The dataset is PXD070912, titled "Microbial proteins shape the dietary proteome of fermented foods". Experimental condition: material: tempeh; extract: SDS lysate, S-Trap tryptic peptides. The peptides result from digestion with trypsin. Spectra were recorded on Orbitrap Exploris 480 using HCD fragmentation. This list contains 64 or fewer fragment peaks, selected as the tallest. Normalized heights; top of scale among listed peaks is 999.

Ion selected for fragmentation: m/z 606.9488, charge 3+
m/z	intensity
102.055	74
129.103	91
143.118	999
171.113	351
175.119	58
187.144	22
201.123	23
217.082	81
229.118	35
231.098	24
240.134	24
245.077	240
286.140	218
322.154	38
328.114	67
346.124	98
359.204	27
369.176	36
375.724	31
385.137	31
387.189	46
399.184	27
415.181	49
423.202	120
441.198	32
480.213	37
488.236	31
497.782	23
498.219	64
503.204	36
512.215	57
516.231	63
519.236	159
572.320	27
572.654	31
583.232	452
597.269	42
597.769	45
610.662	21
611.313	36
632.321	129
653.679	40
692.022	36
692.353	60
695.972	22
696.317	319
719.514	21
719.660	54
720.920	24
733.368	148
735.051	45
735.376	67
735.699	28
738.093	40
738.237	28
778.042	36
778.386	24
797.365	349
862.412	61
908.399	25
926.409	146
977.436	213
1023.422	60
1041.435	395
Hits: no confident match
Observed mass: 1817.825 Da